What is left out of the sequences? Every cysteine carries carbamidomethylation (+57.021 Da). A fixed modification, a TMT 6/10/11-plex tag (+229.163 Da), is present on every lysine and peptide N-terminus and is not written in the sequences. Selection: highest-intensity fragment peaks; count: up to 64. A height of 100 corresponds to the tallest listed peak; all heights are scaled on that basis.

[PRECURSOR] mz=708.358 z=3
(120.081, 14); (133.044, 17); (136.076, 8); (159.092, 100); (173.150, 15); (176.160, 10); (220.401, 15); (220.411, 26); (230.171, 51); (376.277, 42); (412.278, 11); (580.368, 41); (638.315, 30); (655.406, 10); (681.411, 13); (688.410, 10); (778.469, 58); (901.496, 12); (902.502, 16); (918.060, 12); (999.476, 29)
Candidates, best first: {"S[Phospho]IQFVDWCPTGFK": "99%"}
Modified residues: phosphorylation on S1
Chemical formula: C90[13C]8H146N19[15N]2O27PS
Theoretical neutral mass: 2122.0364 Da
Bonds covered: 6 of 12
Fragment matches:
m/z 120.08: imm(F)
m/z 133.04: imm(C(cam))
m/z 159.09: imm(W)
m/z 230.17: cleaved tag
m/z 376.28: y1
m/z 412.28: b2-H3PO4
m/z 580.37: y3
m/z 638.32: b3
m/z 681.41: y4
m/z 778.47: y5
m/z 901.50: b6-H3PO4
m/z 999.48: b6

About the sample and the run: Species of origin: Mus musculus. Conditions of this sample: method: TMT labelled, phosphopeptide enrichment, LC-MS/MS. Proteolysis: trypsin. The method of fragmentation was HCD.